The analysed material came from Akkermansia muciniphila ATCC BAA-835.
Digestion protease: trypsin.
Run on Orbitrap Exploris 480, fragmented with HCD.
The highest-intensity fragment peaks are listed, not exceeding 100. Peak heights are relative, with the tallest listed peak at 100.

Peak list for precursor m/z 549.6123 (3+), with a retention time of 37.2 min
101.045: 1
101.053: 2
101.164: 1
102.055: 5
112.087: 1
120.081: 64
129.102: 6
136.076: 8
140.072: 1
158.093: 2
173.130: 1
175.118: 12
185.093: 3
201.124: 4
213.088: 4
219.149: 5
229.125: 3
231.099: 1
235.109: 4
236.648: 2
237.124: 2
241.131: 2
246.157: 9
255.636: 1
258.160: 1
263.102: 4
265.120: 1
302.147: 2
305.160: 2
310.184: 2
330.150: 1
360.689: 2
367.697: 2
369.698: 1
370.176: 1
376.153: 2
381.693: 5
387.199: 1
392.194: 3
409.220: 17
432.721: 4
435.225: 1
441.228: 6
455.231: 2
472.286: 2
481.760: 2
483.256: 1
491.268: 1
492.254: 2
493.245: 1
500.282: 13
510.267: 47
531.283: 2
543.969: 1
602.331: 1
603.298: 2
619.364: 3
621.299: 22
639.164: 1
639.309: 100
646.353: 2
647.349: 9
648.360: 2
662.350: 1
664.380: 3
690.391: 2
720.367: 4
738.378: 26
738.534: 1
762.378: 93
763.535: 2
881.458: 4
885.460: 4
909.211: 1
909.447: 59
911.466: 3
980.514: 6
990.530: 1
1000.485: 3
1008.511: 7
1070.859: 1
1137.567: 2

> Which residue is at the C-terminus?
It is arginine (R).

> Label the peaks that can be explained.
175.12 [y1 +R] | 246.16 [y2 +A] | 409.22 [y3 +Y] | 510.27 [y4 +T] | 255.64 [y4 2+] | 639.31 [y5 +E] | 738.38 [y6 +V] | 369.70 [y6 2+] | 885.46 [y7 +F] | 1000.49 [y8 +D] | 258.16 [b2 +TR] | 387.20 [b3 +E] | 500.28 [b4 +L] | 647.35 [b5 +F] | 762.38 [b6 +D] | 381.69 [b6 2+] | 909.45 [b7 +F] | 455.23 [b7 2+] | 1008.51 [b8 +V] | 1137.57 [b9 +E] | 158.09 [y1-NH3] | 229.13 [y2-NH3] | 392.19 [y3-NH3] | 492.25 [y4-H2O] | 493.25 [y4-NH3] | 621.30 [y5-H2O] | 720.37 [y6-H2O] | 360.69 [y6-H2O 2+] | 241.13 [b2-NH3] | 370.18 [b3-NH3] | 483.26 [b4-NH3] | 472.29 [a4] | 980.51 [a8] | 213.09 [internal-ET-H2O] | 231.10 [internal-ET] | 235.11 [internal-YA] | 237.12 [internal-TY-CO] | 263.10 [internal-FD] | 265.12 [internal-TY] | 102.06 [Imm-E] | 112.09 [Imm-R-NH3] | 120.08 [Imm-F] | 136.08 [Imm-Y]

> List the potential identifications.
1) TRELFDFVETYAR	99%

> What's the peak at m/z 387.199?
The annotation at m/z 387.199 is b3, which stands for the first 3 residues (TRE), charge 1+.

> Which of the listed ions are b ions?
b2, b3, b4, b5, b6, b7, b8 and b9.